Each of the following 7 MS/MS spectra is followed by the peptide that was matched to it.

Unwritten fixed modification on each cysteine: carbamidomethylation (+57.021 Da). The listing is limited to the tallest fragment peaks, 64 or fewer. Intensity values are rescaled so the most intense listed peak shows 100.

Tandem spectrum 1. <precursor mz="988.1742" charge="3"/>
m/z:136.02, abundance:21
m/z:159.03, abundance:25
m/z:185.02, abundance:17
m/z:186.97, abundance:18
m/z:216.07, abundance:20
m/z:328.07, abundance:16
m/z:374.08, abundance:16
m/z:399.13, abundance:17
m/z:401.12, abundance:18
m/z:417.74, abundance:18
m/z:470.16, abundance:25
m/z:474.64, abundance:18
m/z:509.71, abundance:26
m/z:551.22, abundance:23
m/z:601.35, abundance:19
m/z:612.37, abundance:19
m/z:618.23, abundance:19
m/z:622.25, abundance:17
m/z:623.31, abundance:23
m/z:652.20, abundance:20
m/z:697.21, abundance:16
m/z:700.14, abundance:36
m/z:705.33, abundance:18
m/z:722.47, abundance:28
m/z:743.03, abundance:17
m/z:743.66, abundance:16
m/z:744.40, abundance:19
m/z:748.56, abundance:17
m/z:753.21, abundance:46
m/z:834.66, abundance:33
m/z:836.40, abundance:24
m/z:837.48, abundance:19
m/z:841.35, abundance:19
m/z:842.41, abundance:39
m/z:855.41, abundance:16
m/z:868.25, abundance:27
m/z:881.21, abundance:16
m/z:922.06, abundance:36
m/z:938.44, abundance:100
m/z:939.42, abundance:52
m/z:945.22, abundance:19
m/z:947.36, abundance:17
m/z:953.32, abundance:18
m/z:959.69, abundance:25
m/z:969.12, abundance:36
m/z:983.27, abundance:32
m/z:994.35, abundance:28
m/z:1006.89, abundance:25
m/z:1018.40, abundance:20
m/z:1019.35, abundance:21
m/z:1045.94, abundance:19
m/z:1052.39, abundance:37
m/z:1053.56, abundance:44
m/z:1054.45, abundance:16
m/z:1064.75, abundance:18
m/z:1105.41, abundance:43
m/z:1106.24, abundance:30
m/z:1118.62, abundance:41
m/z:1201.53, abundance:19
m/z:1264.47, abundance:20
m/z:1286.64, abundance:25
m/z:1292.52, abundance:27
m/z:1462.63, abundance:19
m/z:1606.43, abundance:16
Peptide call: RGDVTSAM[Oxidation]LASWVSQASFNPPGVTVAVAK
Reliability: highly likely, 90%
Cleavages seen: 10 of 28; Species: Trichodesmium erythraeum; Neutral mass: 2961.501 Da; Residues whose order the peaks leave open: R1-M8, V13-S14, Q15-A16, S17-N19, G22-K29
Marked peaks: y10 (938.44), y10 isotope (939.42), b11 (1105.41), y11 or b20-H2O(2+) (1052.39), b11 isotope (1106.24), b10(2+) (509.71), Imm-W (159.03), y13 (1286.64), y5-NH3 or y10(2+) (470.16), y17(2+) (836.40), b10 (1018.40), y8 (744.40), y9 (841.35), b9(2+) (474.64), b8(2+) (417.74), b9 (947.36), y15(2+) (743.66)

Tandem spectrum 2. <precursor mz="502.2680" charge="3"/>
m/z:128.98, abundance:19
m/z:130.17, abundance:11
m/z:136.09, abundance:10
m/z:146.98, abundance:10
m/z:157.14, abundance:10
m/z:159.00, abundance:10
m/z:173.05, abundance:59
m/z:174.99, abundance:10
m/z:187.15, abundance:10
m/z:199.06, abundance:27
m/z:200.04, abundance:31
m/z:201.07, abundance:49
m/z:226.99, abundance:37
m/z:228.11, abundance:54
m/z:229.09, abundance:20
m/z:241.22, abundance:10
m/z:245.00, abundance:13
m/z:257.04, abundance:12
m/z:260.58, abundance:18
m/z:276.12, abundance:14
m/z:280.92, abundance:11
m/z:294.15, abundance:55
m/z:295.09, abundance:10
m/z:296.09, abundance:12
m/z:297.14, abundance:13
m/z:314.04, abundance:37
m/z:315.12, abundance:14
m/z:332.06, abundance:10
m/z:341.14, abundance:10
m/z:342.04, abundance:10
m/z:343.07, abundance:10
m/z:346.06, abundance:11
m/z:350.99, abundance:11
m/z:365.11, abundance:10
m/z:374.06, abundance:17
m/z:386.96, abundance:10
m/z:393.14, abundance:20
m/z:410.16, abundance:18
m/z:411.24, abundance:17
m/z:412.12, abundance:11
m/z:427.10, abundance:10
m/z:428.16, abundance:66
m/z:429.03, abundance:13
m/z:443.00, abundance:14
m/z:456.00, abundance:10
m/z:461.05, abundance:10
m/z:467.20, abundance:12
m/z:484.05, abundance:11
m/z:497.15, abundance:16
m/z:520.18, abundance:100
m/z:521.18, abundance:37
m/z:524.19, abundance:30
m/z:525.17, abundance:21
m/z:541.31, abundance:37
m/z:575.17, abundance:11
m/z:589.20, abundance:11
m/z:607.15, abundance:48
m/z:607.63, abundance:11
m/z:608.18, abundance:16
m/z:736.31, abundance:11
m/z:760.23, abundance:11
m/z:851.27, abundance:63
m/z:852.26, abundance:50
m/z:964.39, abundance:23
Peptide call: SLINILDESPEFK
Reliability: almost certain, 99%
Cleavages seen: 10 of 12; Species: Trichodesmium erythraeum; Neutral mass: 1503.782 Da; Residues whose order the peaks leave open: S1-L2, P10-E11
Marked peaks: y4 (520.18), b4 (428.16), y7 (851.27), a2 (173.05), y2 (294.15), b2 (201.07), y5 (607.15), b5 (541.31), b3 (314.04), y4 isotope (521.18), b5-NH3 (524.19), y8 (964.39), y1-H2O (128.98), b4-H2O (410.16), y4(2+) (260.58), y2-H2O (276.12), b4 isotope (429.03), b3-H2O (296.09), y6 (736.31), y5-H2O (589.20), y1 (146.98)

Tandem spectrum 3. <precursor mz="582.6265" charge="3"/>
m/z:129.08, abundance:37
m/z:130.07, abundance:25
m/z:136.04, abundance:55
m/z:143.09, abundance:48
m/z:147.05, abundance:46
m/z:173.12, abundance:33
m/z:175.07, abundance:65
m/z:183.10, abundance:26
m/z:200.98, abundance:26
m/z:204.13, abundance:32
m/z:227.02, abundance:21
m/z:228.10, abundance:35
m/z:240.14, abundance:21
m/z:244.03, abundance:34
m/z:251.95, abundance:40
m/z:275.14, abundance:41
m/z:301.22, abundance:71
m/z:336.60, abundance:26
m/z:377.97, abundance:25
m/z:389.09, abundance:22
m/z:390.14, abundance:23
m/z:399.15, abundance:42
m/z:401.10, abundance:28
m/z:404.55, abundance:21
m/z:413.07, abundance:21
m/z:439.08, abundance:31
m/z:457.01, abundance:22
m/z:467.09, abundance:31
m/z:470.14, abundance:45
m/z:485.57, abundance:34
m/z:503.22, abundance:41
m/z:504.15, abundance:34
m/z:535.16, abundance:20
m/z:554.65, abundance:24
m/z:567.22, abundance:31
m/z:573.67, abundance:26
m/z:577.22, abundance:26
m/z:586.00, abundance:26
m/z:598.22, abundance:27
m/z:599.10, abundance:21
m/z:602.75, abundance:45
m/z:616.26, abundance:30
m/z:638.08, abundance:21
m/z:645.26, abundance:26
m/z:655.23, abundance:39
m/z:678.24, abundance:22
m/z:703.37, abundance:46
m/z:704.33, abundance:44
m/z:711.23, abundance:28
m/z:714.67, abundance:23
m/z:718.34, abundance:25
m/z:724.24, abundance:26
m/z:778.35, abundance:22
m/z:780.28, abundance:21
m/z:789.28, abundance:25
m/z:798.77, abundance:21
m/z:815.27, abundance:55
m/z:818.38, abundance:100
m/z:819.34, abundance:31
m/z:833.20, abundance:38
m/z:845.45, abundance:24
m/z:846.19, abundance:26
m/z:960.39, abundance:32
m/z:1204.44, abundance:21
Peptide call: NHFAQGCIDSLLDKK
Reliability: almost certain, 99%
Cleavages seen: 13 of 14; Species: Trichodesmium erythraeum; Neutral mass: 1744.858 Da; Residues whose order the peaks leave open: N1-H2
Marked peaks: y7 (818.38), b7 (815.27), y1 (147.05), y6 (703.37), b4 (470.14), b3 (399.15), y2 (275.14), y4 (503.22), b2 (251.95), b6 (655.23), y1-H2O (129.08), y7 isotope (819.34), y5 (616.26), b5 (598.22), y3 (390.14)

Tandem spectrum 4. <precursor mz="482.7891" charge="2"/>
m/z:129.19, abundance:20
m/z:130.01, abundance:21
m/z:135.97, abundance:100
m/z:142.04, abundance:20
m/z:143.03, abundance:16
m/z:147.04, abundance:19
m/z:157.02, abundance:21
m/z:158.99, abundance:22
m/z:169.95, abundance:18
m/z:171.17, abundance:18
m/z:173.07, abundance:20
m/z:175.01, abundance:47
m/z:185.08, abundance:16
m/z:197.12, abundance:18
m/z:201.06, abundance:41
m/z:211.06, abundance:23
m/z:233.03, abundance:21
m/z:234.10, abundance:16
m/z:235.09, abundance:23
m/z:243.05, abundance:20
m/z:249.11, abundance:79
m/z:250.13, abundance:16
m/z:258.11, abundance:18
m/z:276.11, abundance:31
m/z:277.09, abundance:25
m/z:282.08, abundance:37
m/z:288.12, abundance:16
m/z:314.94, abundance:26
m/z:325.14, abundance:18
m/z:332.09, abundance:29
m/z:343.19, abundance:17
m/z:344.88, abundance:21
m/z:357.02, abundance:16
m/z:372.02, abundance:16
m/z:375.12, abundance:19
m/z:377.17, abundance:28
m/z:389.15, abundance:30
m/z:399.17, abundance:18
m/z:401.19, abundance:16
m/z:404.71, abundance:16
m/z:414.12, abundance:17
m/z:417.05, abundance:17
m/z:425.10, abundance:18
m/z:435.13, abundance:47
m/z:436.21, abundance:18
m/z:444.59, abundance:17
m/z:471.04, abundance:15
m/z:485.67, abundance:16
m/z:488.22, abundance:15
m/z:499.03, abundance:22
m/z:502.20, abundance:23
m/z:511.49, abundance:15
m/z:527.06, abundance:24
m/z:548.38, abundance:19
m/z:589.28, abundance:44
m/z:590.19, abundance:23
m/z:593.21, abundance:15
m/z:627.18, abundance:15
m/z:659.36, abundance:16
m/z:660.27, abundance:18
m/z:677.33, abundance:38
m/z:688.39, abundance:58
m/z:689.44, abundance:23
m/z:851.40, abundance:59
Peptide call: IYVSLLEK
Reliability: almost certain, 99%
Cleavages seen: 7 of 7; Species: Trichodesmium erythraeum; Neutral mass: 963.564 Da; Residues whose order the peaks leave open: none
Marked peaks: Imm-Y (135.97), a2 (249.11), y7 (851.40), y6 (688.39), y5 (589.28), y2 (276.11), y3 (389.15), b2 (277.09), y5 isotope (590.19), y4 (502.20), y6(2+) (344.88), y1-NH3 (130.01), y1 (147.04), y2-H2O (258.11)

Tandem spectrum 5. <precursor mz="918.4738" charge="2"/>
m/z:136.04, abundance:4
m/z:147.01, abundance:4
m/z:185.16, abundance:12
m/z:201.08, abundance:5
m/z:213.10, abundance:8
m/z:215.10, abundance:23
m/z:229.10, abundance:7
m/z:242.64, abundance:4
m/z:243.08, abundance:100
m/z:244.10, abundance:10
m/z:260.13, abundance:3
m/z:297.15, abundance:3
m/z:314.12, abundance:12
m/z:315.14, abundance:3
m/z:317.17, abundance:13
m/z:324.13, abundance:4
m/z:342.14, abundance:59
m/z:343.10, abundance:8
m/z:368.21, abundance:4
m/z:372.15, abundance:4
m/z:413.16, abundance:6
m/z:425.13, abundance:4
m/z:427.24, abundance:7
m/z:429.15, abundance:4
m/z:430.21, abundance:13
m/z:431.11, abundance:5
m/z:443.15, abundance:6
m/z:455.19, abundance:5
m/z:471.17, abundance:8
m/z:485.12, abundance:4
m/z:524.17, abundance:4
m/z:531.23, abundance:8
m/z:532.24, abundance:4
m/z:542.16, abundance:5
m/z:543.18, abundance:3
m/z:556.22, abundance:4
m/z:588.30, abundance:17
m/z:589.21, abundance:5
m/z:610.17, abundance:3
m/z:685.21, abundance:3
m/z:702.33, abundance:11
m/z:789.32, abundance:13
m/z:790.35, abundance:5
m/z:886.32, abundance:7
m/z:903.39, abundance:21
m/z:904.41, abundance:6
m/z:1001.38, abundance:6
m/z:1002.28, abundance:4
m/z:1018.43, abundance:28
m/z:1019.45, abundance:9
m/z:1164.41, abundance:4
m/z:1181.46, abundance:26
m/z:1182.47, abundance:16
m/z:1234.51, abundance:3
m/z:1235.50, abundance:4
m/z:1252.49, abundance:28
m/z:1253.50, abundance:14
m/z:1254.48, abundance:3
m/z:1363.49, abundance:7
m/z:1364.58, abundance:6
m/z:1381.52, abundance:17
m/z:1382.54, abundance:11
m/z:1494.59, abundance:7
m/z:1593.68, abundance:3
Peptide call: IEVIEAYDNSNGTLGIK
Reliability: almost certain, 99%
Cleavages seen: 15 of 16; Species: Trichodesmium erythraeum; Neutral mass: 1834.933 Da; Residues whose order the peaks leave open: I1-E2
Marked peaks: b2 (243.08), b3 (342.14), y12 (1252.49), y10 (1018.43), y11 (1181.46), a2 (215.10), y9 (903.39), y6 (588.30), y13 (1381.52), y11 isotope (1182.47), y12 isotope (1253.50), y8 (789.32), y4 (430.21), y3 (317.17), a3 (314.12), y13 isotope (1382.54), y7 (702.33), y10 isotope (1019.45), y5 (531.23), y13-H2O (1363.49), a4 (427.24), y14 (1494.59), y9-NH3 (886.32), y9 isotope (904.41), y10-NH3 (1001.38), y9-H2O(2+) (443.15), y4-NH3 (413.16), y6 isotope (589.21), y4 isotope (431.11), b4 (455.19), a5 (556.22), b3-H2O (324.13), y1 (147.01), Imm-Y (136.04), y10-NH3 isotope (1002.28), y11-NH3 (1164.41), y5 isotope (532.24), y12-NH3 (1235.50), y2 (260.13), y7-NH3 (685.21), y15 (1593.68), y12-H2O (1234.51)

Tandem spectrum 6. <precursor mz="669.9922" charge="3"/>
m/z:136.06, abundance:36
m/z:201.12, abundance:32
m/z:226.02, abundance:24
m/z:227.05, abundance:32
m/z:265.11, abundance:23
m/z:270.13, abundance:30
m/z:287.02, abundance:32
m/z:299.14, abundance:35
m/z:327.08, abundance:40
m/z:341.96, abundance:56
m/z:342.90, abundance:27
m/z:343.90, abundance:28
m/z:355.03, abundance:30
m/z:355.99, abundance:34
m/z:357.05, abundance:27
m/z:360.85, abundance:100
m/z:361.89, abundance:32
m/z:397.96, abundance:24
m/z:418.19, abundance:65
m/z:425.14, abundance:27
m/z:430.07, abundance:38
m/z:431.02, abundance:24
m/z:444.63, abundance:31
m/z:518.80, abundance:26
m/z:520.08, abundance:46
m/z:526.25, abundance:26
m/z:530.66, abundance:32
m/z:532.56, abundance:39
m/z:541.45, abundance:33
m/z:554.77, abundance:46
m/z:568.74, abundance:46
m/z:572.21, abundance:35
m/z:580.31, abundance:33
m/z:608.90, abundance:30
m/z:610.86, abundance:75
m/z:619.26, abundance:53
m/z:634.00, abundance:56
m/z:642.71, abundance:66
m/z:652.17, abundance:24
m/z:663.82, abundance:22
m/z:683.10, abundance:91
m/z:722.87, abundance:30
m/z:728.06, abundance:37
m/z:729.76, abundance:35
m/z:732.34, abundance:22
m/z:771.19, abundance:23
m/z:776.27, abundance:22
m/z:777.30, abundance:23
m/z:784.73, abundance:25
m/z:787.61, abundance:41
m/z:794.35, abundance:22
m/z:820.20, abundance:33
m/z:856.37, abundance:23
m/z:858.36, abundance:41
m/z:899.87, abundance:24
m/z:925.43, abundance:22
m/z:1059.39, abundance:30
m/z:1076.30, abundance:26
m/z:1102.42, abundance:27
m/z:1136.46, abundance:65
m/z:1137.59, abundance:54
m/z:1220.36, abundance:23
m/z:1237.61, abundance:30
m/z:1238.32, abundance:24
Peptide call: VINEDTVTPGNGFGTHGHR
Reliability: highly likely, 90%
Cleavages seen: 6 of 18; Species: Trichodesmium erythraeum; Neutral mass: 2006.955 Da; Residues whose order the peaks leave open: V1-N3, D5-V7, G10-H16, G17-R19
Marked peaks: y11 (1136.46), y11 isotope (1137.59), y12(2+) (619.26), y11(2+) (568.74), y10(2+) (520.08), b3 (327.08), a3 (299.14), b16(2+) (820.20), y12 (1237.61), y15(2+) (777.30), b7 (771.19), y7-NH3 (794.35)

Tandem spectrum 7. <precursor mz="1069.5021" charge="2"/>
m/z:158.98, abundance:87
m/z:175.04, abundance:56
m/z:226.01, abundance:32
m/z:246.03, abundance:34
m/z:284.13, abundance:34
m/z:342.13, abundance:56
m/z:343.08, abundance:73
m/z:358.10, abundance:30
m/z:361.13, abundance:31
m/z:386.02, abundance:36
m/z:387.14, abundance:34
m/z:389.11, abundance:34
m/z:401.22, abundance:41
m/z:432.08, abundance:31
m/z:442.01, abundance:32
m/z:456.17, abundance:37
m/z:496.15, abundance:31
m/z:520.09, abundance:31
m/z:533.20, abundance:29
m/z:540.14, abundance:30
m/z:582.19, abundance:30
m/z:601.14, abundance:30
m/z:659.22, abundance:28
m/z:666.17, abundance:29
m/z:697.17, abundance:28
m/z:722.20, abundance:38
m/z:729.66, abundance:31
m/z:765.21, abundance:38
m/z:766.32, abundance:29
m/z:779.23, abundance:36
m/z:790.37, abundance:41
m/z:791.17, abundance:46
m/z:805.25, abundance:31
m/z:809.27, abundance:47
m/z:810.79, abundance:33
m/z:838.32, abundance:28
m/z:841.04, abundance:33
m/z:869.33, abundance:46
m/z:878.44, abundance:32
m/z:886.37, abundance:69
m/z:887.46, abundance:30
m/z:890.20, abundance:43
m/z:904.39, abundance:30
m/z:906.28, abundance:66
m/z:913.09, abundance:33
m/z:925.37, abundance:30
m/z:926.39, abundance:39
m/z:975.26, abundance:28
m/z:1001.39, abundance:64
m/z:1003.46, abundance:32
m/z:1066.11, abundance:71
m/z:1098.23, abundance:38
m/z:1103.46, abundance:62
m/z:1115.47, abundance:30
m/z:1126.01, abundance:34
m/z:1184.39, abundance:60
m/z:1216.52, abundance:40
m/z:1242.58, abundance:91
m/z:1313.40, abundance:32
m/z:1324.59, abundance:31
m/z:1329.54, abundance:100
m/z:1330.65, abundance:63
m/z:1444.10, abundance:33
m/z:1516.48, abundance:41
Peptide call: SSWFDWSQIDQQNDLLR
Reliability: highly likely, 90%
Cleavages seen: 6 of 16; Species: Trichodesmium erythraeum; Neutral mass: 2136.990 Da; Residues whose order the peaks leave open: S1-W3, F4-W6, Q8-I9, Q11-D14, L15-R17
Marked peaks: y11 (1329.54), y10 (1242.58), Imm-W (158.98), b3-H2O (343.08), y7 (886.37), y8 (1001.39), y11 isotope (1330.65), y1 or b2 (175.04), b6 (809.27), y3 (401.22), b3 (361.13), y7 isotope (887.46)

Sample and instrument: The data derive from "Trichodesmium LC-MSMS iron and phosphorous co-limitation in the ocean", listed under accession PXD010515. Sample source (organism): Trichodesmium erythraeum IMS101. Conditions of this sample: strain: IMS101. Peptides were generated by digestion with trypsin. Mass spectrometer used: Orbitrap Fusion. Fragment m/z values are accurate only to about 0.5.